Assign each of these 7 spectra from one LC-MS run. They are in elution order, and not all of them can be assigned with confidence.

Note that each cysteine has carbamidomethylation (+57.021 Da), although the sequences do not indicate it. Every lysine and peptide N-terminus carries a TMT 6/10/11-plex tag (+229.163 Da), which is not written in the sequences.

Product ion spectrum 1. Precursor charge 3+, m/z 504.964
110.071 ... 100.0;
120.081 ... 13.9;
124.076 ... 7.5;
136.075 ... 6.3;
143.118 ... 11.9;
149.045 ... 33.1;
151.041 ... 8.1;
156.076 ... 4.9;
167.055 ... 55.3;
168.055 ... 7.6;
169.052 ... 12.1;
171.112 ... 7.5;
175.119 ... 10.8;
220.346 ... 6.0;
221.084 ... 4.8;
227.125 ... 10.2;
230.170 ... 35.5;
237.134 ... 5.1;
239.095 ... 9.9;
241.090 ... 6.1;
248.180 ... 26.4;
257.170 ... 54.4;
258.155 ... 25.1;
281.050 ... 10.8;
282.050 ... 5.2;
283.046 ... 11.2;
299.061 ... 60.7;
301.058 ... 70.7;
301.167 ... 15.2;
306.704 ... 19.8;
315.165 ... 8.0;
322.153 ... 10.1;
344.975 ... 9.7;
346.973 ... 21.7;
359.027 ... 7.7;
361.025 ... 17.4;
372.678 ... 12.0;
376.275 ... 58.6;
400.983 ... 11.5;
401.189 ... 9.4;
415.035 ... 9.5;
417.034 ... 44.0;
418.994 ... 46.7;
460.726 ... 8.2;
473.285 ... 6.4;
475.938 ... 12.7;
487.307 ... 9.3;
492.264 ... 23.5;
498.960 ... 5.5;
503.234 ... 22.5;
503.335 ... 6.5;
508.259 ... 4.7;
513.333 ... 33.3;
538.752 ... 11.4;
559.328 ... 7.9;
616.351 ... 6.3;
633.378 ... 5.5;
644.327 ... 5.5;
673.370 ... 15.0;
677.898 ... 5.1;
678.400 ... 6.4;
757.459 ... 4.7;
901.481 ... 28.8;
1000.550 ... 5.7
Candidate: SLEGGLDVHK, 99%
Interpreted peaks:
110.071 ... 100.0 "Imm-H";
120.081 ... 13.9 "none";
124.076 ... 7.5 "none";
136.075 ... 6.3 "none";
143.118 ... 11.9 "none";
149.045 ... 33.1 "none";
151.041 ... 8.1 "none";
156.076 ... 4.9 "none";
167.055 ... 55.3 "none";
168.055 ... 7.6 "none";
169.052 ... 12.1 "none";
171.112 ... 7.5 "none";
175.119 ... 10.8 "none";
220.346 ... 6.0 "none";
221.084 ... 4.8 "none";
227.125 ... 10.2 "none";
230.170 ... 35.5 "intact tag";
237.134 ... 5.1 "none";
239.095 ... 9.9 "none";
241.090 ... 6.1 "none";
248.180 ... 26.4 "none";
257.170 ... 54.4 "y2^2+";
258.155 ... 25.1 "none";
281.050 ... 10.8 "none";
282.050 ... 5.2 "none";
283.046 ... 11.2 "none";
299.061 ... 60.7 "none";
301.058 ... 70.7 "none";
301.167 ... 15.2 "none";
306.704 ... 19.8 "y3^2+";
315.165 ... 8.0 "none";
322.153 ... 10.1 "none";
344.975 ... 9.7 "none";
346.973 ... 21.7 "none";
359.027 ... 7.7 "none";
361.025 ... 17.4 "none";
372.678 ... 12.0 "none";
376.275 ... 58.6 "y1";
400.983 ... 11.5 "none";
401.189 ... 9.4 "none";
415.035 ... 9.5 "none";
417.034 ... 44.0 "none";
418.994 ... 46.7 "none";
460.726 ... 8.2 "none";
473.285 ... 6.4 "none";
475.938 ... 12.7 "none";
487.307 ... 9.3 "none";
492.264 ... 23.5 "none";
498.960 ... 5.5 "parent-H2O^3+";
503.234 ... 22.5 "none";
503.335 ... 6.5 "none";
508.259 ... 4.7 "none";
513.333 ... 33.3 "y2";
538.752 ... 11.4 "none";
559.328 ... 7.9 "b3";
616.351 ... 6.3 "b4";
633.378 ... 5.5 "none";
644.327 ... 5.5 "none";
673.370 ... 15.0 "b5";
677.898 ... 5.1 "none";
678.400 ... 6.4 "none";
757.459 ... 4.7 "none";
901.481 ... 28.8 "b7";
1000.550 ... 5.7 "b8"

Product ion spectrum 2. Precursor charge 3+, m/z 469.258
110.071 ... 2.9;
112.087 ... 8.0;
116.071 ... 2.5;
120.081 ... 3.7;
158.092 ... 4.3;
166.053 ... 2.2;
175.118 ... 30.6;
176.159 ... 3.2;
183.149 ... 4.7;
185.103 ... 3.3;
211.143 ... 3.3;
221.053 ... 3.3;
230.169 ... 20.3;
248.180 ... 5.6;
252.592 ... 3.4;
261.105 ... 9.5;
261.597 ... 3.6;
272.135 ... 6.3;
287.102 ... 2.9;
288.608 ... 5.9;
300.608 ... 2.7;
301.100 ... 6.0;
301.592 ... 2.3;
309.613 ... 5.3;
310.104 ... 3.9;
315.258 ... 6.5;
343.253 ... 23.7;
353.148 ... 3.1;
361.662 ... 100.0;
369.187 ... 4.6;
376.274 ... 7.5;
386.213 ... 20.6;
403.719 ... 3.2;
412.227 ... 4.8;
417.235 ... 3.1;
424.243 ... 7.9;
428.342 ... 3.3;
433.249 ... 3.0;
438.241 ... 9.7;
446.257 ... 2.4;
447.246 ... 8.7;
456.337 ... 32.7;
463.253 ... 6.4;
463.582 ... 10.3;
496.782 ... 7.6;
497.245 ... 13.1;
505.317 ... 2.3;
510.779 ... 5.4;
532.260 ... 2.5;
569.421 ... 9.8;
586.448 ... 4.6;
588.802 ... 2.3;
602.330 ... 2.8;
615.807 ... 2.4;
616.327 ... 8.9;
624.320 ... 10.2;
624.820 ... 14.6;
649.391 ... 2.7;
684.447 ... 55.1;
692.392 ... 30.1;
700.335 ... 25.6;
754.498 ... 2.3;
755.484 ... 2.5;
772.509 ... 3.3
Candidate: LLLDANEPNR + a sodium ion in place of a proton (+21.982 Da) (site open), 90%
Interpreted peaks:
110.071 ... 2.9 "none";
112.087 ... 8.0 "Imm-R-NH3";
116.071 ... 2.5 "none";
120.081 ... 3.7 "none";
158.092 ... 4.3 "y1-NH3";
166.053 ... 2.2 "none";
175.118 ... 30.6 "y1";
176.159 ... 3.2 "none";
183.149 ... 4.7 "none";
185.103 ... 3.3 "none";
211.143 ... 3.3 "none";
221.053 ... 3.3 "none";
230.169 ... 20.3 "intact tag";
248.180 ... 5.6 "none";
252.592 ... 3.4 "none";
261.105 ... 9.5 "none";
261.597 ... 3.6 "none";
272.135 ... 6.3 "y2-NH3";
287.102 ... 2.9 "none";
288.608 ... 5.9 "none";
300.608 ... 2.7 "none";
301.100 ... 6.0 "none";
301.592 ... 2.3 "none";
309.613 ... 5.3 "none";
310.104 ... 3.9 "none";
315.258 ... 6.5 "a1";
343.253 ... 23.7 "b1";
353.148 ... 3.1 "y6-NH3^2+";
361.662 ... 100.0 "y6^2+";
369.187 ... 4.6 "y3-NH3";
376.274 ... 7.5 "none";
386.213 ... 20.6 "y3";
403.719 ... 3.2 "none";
412.227 ... 4.8 "none";
417.235 ... 3.1 "none";
424.243 ... 7.9 "none";
428.342 ... 3.3 "a2";
433.249 ... 3.0 "none";
438.241 ... 9.7 "none";
446.257 ... 2.4 "none";
447.246 ... 8.7 "none";
456.337 ... 32.7 "b2";
463.253 ... 6.4 "parent-H2O^3+";
463.582 ... 10.3 "parent-NH3^3+";
496.782 ... 7.6 "none";
497.245 ... 13.1 "none";
505.317 ... 2.3 "none";
510.779 ... 5.4 "none";
532.260 ... 2.5 "y9^2+";
569.421 ... 9.8 "b3";
586.448 ... 4.6 "none";
588.802 ... 2.3 "none";
602.330 ... 2.8 "none";
615.807 ... 2.4 "none";
616.327 ... 8.9 "none";
624.320 ... 10.2 "none";
624.820 ... 14.6 "none";
649.391 ... 2.7 "none";
684.447 ... 55.1 "b4";
692.392 ... 30.1 "none";
700.335 ... 25.6 "none";
754.498 ... 2.3 "none";
755.484 ... 2.5 "b5";
772.509 ... 3.3 "none"

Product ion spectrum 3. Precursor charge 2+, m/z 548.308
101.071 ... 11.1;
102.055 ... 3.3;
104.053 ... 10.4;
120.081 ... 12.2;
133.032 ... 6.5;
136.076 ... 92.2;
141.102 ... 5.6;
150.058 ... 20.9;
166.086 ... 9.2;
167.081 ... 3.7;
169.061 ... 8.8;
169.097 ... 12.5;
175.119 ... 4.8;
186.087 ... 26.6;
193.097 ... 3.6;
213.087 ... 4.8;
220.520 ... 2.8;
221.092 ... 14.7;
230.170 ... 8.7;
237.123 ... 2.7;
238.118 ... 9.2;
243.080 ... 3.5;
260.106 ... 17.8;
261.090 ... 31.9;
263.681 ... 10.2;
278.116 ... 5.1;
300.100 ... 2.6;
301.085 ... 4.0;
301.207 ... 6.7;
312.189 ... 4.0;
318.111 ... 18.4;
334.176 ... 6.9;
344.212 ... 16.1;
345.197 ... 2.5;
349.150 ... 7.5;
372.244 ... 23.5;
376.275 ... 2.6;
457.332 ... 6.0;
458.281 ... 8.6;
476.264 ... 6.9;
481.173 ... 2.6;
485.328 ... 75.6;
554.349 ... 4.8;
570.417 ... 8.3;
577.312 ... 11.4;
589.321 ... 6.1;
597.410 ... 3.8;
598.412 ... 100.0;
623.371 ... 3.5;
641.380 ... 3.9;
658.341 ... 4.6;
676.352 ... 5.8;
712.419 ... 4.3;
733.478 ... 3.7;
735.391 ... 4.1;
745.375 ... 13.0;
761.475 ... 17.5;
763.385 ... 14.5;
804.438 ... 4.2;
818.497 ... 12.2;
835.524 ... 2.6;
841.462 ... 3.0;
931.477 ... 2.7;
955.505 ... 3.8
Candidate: AALIYGQM, 99%
Interpreted peaks:
101.071 ... 11.1 "Imm-Q";
102.055 ... 3.3 "none";
104.053 ... 10.4 "Imm-M";
120.081 ... 12.2 "none";
133.032 ... 6.5 "none";
136.076 ... 92.2 "Imm-Y";
141.102 ... 5.6 "none";
150.058 ... 20.9 "y1";
166.086 ... 9.2 "none";
167.081 ... 3.7 "none";
169.061 ... 8.8 "none";
169.097 ... 12.5 "none";
175.119 ... 4.8 "none";
186.087 ... 26.6 "int GQ";
193.097 ... 3.6 "int YG-CO";
213.087 ... 4.8 "none";
220.520 ... 2.8 "none";
221.092 ... 14.7 "int YG";
230.170 ... 8.7 "intact tag";
237.123 ... 2.7 "none";
238.118 ... 9.2 "none";
243.080 ... 3.5 "none";
260.106 ... 17.8 "y2-H2O";
261.090 ... 31.9 "y2-NH3";
263.681 ... 10.2 "none";
278.116 ... 5.1 "y2";
300.100 ... 2.6 "none";
301.085 ... 4.0 "none";
301.207 ... 6.7 "b1";
312.189 ... 4.0 "none";
318.111 ... 18.4 "y3-NH3";
334.176 ... 6.9 "int IYG";
344.212 ... 16.1 "none";
345.197 ... 2.5 "none";
349.150 ... 7.5 "int YGQ";
372.244 ... 23.5 "b2";
376.275 ... 2.6 "none";
457.332 ... 6.0 "a3";
458.281 ... 8.6 "none";
476.264 ... 6.9 "none";
481.173 ... 2.6 "y4-NH3";
485.328 ... 75.6 "b3";
554.349 ... 4.8 "none";
570.417 ... 8.3 "a4";
577.312 ... 11.4 "none";
589.321 ... 6.1 "none";
597.410 ... 3.8 "none";
598.412 ... 100.0 "b4";
623.371 ... 3.5 "none";
641.380 ... 3.9 "none";
658.341 ... 4.6 "none";
676.352 ... 5.8 "none";
712.419 ... 4.3 "none";
733.478 ... 3.7 "a5";
735.391 ... 4.1 "none";
745.375 ... 13.0 "none";
761.475 ... 17.5 "b5";
763.385 ... 14.5 "none";
804.438 ... 4.2 "none";
818.497 ... 12.2 "b6";
835.524 ... 2.6 "none";
841.462 ... 3.0 "none";
931.477 ... 2.7 "none";
955.505 ... 3.8 "none"

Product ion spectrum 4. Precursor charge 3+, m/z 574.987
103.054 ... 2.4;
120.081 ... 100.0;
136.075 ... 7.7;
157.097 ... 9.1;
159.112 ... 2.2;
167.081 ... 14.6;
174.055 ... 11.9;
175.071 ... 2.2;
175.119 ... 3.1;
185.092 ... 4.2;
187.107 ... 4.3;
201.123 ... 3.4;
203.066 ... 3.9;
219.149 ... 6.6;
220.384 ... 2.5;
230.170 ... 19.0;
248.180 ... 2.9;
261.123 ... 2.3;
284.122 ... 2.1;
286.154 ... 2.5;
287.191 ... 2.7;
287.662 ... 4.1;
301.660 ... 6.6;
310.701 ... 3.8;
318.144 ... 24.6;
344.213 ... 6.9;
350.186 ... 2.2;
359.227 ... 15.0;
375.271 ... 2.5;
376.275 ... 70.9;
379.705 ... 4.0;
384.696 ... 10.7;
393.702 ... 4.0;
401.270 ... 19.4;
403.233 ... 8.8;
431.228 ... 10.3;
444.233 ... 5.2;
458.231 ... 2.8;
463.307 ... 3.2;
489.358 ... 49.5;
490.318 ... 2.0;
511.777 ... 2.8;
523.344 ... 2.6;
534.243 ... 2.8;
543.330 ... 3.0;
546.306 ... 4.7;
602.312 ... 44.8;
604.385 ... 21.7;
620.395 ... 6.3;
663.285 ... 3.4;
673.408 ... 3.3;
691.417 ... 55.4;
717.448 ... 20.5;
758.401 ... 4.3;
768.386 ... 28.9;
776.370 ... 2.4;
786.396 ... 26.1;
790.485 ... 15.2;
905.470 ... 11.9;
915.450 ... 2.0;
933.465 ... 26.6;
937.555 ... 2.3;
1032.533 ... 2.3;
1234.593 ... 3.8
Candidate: GPW(+31.99)PSFVSDIK, 90%
Interpreted peaks:
103.054 ... 2.4 "none";
120.081 ... 100.0 "Imm-F";
136.075 ... 7.7 "none";
157.097 ... 9.1 "int PS-CO";
159.112 ... 2.2 "int VS-CO";
167.081 ... 14.6 "int PS-H2O";
174.055 ... 11.9 "none";
175.071 ... 2.2 "int SD-CO";
175.119 ... 3.1 "none";
185.092 ... 4.2 "int PS";
187.107 ... 4.3 "int VS";
201.123 ... 3.4 "none";
203.066 ... 3.9 "int SD";
219.149 ... 6.6 "none";
220.384 ... 2.5 "none";
230.170 ... 19.0 "intact tag";
248.180 ... 2.9 "none";
261.123 ... 2.3 "none";
284.122 ... 2.1 "none";
286.154 ... 2.5 "none";
287.191 ... 2.7 "b1";
287.662 ... 4.1 "none";
301.660 ... 6.6 "none";
310.701 ... 3.8 "none";
318.144 ... 24.6 "none";
344.213 ... 6.9 "none";
350.186 ... 2.2 "none";
359.227 ... 15.0 "none";
375.271 ... 2.5 "none";
376.275 ... 70.9 "y1";
379.705 ... 4.0 "none";
384.696 ... 10.7 "none";
393.702 ... 4.0 "none";
401.270 ... 19.4 "none";
403.233 ... 8.8 "none";
431.228 ... 10.3 "int PSFV";
444.233 ... 5.2 "none";
458.231 ... 2.8 "none";
463.307 ... 3.2 "none";
489.358 ... 49.5 "y2";
490.318 ... 2.0 "none";
511.777 ... 2.8 "none";
523.344 ... 2.6 "none";
534.243 ... 2.8 "none";
543.330 ... 3.0 "none";
546.306 ... 4.7 "none";
602.312 ... 44.8 "b3";
604.385 ... 21.7 "y3";
620.395 ... 6.3 "none";
663.285 ... 3.4 "none";
673.408 ... 3.3 "y4-H2O";
691.417 ... 55.4 "y4";
717.448 ... 20.5 "none";
758.401 ... 4.3 "a5";
768.386 ... 28.9 "b5-H2O";
776.370 ... 2.4 "none";
786.396 ... 26.1 "b5";
790.485 ... 15.2 "y5";
905.470 ... 11.9 "a6";
915.450 ... 2.0 "b6-H2O";
933.465 ... 26.6 "b6";
937.555 ... 2.3 "y6";
1032.533 ... 2.3 "b7";
1234.593 ... 3.8 "b9"

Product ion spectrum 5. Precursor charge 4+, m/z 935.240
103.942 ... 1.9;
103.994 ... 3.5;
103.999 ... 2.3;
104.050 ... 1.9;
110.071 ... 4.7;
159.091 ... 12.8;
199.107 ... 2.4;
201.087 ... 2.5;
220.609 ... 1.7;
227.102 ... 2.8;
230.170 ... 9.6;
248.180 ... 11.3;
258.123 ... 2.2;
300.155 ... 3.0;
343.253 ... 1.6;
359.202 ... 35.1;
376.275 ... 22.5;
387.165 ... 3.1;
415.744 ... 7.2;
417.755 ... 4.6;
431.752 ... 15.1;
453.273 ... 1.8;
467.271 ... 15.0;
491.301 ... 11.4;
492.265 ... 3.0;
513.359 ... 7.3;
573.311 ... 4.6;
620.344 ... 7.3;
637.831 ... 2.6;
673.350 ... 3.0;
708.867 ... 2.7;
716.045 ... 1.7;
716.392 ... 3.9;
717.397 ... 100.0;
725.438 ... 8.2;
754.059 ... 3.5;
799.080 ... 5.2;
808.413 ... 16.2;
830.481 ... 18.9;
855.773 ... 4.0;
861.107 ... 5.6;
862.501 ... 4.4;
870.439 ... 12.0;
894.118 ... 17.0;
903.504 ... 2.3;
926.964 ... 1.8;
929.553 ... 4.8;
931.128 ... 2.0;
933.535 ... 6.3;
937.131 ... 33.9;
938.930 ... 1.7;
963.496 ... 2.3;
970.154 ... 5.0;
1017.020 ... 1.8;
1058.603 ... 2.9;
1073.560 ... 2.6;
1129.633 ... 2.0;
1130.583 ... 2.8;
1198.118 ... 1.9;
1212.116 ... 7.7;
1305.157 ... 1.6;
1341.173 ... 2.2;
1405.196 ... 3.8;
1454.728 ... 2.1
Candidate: IHMGVESIQDTM(+31.99)ATLRFSVSDTGIGIPEDK, 25%; IHM(+31.99)GVESIQDTMATLRFSVSDTGIGIPEDK, 5%
Positional isomers that this scan does not fully resolve.
Interpreted peaks for the leading candidate:
103.942 ... 1.9 "none";
103.994 ... 3.5 "none";
103.999 ... 2.3 "none";
104.050 ... 1.9 "none";
110.071 ... 4.7 "Imm-H";
159.091 ... 12.8 "none";
199.107 ... 2.4 "int PE-CO";
201.087 ... 2.5 "none";
220.609 ... 1.7 "none";
227.102 ... 2.8 "int PE";
230.170 ... 9.6 "intact tag";
248.180 ... 11.3 "none";
258.123 ... 2.2 "none";
300.155 ... 3.0 "none";
343.253 ... 1.6 "b1";
359.202 ... 35.1 "y4^2+";
376.275 ... 22.5 "y1";
387.165 ... 3.1 "none";
415.744 ... 7.2 "y5^2+";
417.755 ... 4.6 "none";
431.752 ... 15.1 "none";
453.273 ... 1.8 "none";
467.271 ... 15.0 "none";
491.301 ... 11.4 "y2";
492.265 ... 3.0 "b7^2+";
513.359 ... 7.3 "none";
573.311 ... 4.6 "none";
620.344 ... 7.3 "y3";
637.831 ... 2.6 "none";
673.350 ... 3.0 "none";
708.867 ... 2.7 "none";
716.045 ... 1.7 "none";
716.392 ... 3.9 "none";
717.397 ... 100.0 "y4";
725.438 ... 8.2 "none";
754.059 ... 3.5 "none";
799.080 ... 5.2 "none";
808.413 ... 16.2 "none";
830.481 ... 18.9 "y5";
855.773 ... 4.0 "none";
861.107 ... 5.6 "none";
862.501 ... 4.4 "none";
870.439 ... 12.0 "none";
894.118 ... 17.0 "none";
903.504 ... 2.3 "none";
926.964 ... 1.8 "none";
929.553 ... 4.8 "none";
931.128 ... 2.0 "none";
933.535 ... 6.3 "none";
937.131 ... 33.9 "none";
938.930 ... 1.7 "none";
963.496 ... 2.3 "none";
970.154 ... 5.0 "b25^3+";
1017.020 ... 1.8 "none";
1058.603 ... 2.9 "none";
1073.560 ... 2.6 "none";
1129.633 ... 2.0 "none";
1130.583 ... 2.8 "none";
1198.118 ... 1.9 "none";
1212.116 ... 7.7 "none";
1305.157 ... 1.6 "none";
1341.173 ... 2.2 "none";
1405.196 ... 3.8 "none";
1454.728 ... 2.1 "b25^2+"

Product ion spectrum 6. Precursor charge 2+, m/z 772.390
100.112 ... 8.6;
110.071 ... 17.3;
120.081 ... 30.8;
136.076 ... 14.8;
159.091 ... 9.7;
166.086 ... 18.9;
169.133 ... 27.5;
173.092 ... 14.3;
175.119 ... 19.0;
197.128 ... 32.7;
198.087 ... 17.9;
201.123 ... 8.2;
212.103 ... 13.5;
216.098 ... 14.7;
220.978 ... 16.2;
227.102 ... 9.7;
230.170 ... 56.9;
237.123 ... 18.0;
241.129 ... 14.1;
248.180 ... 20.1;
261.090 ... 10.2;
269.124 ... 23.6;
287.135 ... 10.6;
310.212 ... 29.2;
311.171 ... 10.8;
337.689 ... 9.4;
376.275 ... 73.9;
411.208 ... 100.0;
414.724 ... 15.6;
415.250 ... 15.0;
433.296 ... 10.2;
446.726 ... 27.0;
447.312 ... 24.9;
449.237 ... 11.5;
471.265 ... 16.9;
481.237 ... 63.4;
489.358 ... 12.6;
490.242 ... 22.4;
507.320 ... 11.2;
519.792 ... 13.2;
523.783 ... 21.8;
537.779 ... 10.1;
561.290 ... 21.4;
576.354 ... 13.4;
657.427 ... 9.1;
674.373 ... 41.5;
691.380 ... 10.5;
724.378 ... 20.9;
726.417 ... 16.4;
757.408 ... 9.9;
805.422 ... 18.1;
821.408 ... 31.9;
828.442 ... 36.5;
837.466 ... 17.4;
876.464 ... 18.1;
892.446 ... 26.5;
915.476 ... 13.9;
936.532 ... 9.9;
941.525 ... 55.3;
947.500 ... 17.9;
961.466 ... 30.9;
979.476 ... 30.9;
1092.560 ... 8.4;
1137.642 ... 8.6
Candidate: MAELM(+15.99)ASLGGTAF, 99%
Interpreted peaks:
100.112 ... 8.6 "none";
110.071 ... 17.3 "none";
120.081 ... 30.8 "Imm-F";
136.076 ... 14.8 "none";
159.091 ... 9.7 "none";
166.086 ... 18.9 "y1";
169.133 ... 27.5 "none";
173.092 ... 14.3 "none";
175.119 ... 19.0 "none";
197.128 ... 32.7 "none";
198.087 ... 17.9 "none";
201.123 ... 8.2 "none";
212.103 ... 13.5 "none";
216.098 ... 14.7 "none";
220.978 ... 16.2 "none";
227.102 ... 9.7 "none";
230.170 ... 56.9 "intact tag";
237.123 ... 18.0 "y2";
241.129 ... 14.1 "none";
248.180 ... 20.1 "none";
261.090 ... 10.2 "none";
269.124 ... 23.6 "none";
287.135 ... 10.6 "none";
310.212 ... 29.2 "none";
311.171 ... 10.8 "none";
337.689 ... 9.4 "none";
376.275 ... 73.9 "none";
411.208 ... 100.0 "none";
414.724 ... 15.6 "none";
415.250 ... 15.0 "none";
433.296 ... 10.2 "none";
446.726 ... 27.0 "none";
447.312 ... 24.9 "none";
449.237 ... 11.5 "none";
471.265 ... 16.9 "none";
481.237 ... 63.4 "none";
489.358 ... 12.6 "none";
490.242 ... 22.4 "none";
507.320 ... 11.2 "none";
519.792 ... 13.2 "none";
523.783 ... 21.8 "none";
537.779 ... 10.1 "none";
561.290 ... 21.4 "b3";
576.354 ... 13.4 "none";
657.427 ... 9.1 "none";
674.373 ... 41.5 "b4";
691.380 ... 10.5 "none";
724.378 ... 20.9 "none";
726.417 ... 16.4 "none";
757.408 ... 9.9 "b5-CH4SO";
805.422 ... 18.1 "none";
821.408 ... 31.9 "b5";
828.442 ... 36.5 "b6-CH4SO";
837.466 ... 17.4 "none";
876.464 ... 18.1 "none";
892.446 ... 26.5 "b6";
915.476 ... 13.9 "b7-CH4SO";
936.532 ... 9.9 "none";
941.525 ... 55.3 "none";
947.500 ... 17.9 "none";
961.466 ... 30.9 "b7-H2O";
979.476 ... 30.9 "b7";
1092.560 ... 8.4 "b8";
1137.642 ... 8.6 "none"

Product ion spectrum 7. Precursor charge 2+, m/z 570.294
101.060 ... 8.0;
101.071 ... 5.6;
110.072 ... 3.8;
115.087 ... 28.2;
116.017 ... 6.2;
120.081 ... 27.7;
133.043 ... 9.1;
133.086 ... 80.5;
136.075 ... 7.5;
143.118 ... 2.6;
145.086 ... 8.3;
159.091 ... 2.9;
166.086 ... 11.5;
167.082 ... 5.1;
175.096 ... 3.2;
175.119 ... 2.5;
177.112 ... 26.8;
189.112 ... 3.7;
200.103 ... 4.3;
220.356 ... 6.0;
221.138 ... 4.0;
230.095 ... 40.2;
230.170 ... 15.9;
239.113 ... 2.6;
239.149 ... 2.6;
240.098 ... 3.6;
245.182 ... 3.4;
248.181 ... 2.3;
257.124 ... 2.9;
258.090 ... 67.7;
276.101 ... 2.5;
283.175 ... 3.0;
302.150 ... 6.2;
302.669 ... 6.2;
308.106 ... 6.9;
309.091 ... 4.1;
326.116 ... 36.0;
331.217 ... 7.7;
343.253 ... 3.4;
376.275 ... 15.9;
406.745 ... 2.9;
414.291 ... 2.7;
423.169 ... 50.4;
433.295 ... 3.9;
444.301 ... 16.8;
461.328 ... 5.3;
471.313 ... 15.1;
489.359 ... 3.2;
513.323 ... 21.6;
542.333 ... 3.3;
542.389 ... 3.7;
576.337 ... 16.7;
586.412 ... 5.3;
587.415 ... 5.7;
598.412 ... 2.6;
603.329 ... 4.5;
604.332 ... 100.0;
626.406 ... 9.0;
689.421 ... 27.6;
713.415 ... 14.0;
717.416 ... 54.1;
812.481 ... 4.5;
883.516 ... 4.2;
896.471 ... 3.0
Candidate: TLCIPCF, 99%
Interpreted peaks:
101.060 ... 8.0 "none";
101.071 ... 5.6 "none";
110.072 ... 3.8 "none";
115.087 ... 28.2 "none";
116.017 ... 6.2 "none";
120.081 ... 27.7 "Imm-F";
133.043 ... 9.1 "Imm-C(cam)";
133.086 ... 80.5 "none";
136.075 ... 7.5 "none";
143.118 ... 2.6 "none";
145.086 ... 8.3 "none";
159.091 ... 2.9 "none";
166.086 ... 11.5 "y1";
167.082 ... 5.1 "none";
175.096 ... 3.2 "none";
175.119 ... 2.5 "none";
177.112 ... 26.8 "none";
189.112 ... 3.7 "none";
200.103 ... 4.3 "none";
220.356 ... 6.0 "none";
221.138 ... 4.0 "none";
230.095 ... 40.2 "none";
230.170 ... 15.9 "intact tag";
239.113 ... 2.6 "none";
239.149 ... 2.6 "none";
240.098 ... 3.6 "none";
245.182 ... 3.4 "none";
248.181 ... 2.3 "none";
257.124 ... 2.9 "none";
258.090 ... 67.7 "none";
276.101 ... 2.5 "none";
283.175 ... 3.0 "none";
302.150 ... 6.2 "none";
302.669 ... 6.2 "none";
308.106 ... 6.9 "y2-H2O";
309.091 ... 4.1 "none";
326.116 ... 36.0 "y2";
331.217 ... 7.7 "b1";
343.253 ... 3.4 "none";
376.275 ... 15.9 "none";
406.745 ... 2.9 "none";
414.291 ... 2.7 "none";
423.169 ... 50.4 "y3";
433.295 ... 3.9 "none";
444.301 ... 16.8 "b2";
461.328 ... 5.3 "none";
471.313 ... 15.1 "none";
489.359 ... 3.2 "none";
513.323 ... 21.6 "none";
542.333 ... 3.3 "none";
542.389 ... 3.7 "none";
576.337 ... 16.7 "a3";
586.412 ... 5.3 "none";
587.415 ... 5.7 "none";
598.412 ... 2.6 "none";
603.329 ... 4.5 "none";
604.332 ... 100.0 "b3";
626.406 ... 9.0 "none";
689.421 ... 27.6 "a4";
713.415 ... 14.0 "none";
717.416 ... 54.1 "b4";
812.481 ... 4.5 "none";
883.516 ... 4.2 "none";
896.471 ... 3.0 "none"

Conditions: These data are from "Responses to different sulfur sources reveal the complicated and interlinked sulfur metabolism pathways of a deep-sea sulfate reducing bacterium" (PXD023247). Biological source: Oceanidesulfovibrio marinus. The proteins had been digested by trypsin. Peptides were fragmented with HCD and the spectra were recorded on Q Exactive Plus.